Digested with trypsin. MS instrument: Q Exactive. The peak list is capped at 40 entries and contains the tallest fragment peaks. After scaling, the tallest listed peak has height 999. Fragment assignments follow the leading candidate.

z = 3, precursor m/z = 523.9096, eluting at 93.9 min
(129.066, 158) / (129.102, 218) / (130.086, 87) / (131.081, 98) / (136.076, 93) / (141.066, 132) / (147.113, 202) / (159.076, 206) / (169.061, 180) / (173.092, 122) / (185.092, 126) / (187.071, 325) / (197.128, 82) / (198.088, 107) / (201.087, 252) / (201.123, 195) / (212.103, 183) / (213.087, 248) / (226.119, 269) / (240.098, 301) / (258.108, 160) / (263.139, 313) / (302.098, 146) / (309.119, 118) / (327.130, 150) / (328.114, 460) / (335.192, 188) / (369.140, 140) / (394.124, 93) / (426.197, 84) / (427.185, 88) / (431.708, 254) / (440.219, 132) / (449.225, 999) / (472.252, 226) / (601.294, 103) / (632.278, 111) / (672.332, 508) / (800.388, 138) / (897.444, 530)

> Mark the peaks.
y1 +K 147.11
y3 +ST 335.19
y4 +H 472.25
y5 +E 601.29
y6 +A 672.33
y7 +Q 800.39
y8 +P 897.44
y8++ 449.23
b2 +EG 187.07
b3 +A 258.11
y1-H2O 129.10
y1-NH3 130.09
y8-H2O++ 440.22
b2-H2O 169.06
b3-H2O 240.10
b4-H2O 369.14
a2 159.08
int. GA 129.07
int. AE-CO 173.09
int. AE 201.09
int. PQ 226.12
int. PQAE 426.20

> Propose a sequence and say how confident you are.
EGAEQSAPQAEHSTK - confident, 99%

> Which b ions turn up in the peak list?
b2 and b3.

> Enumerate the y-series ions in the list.
y1, y3, y4, y5, y6, y7 and y8.

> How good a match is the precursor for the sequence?
With a calculated m/z of 523.9095, the error comes to +0.2 ppm.

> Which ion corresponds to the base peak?
Assignment for m/z 449.225: y8++, i.e. the last 8 residues (PQAEHSTK), charge 2+.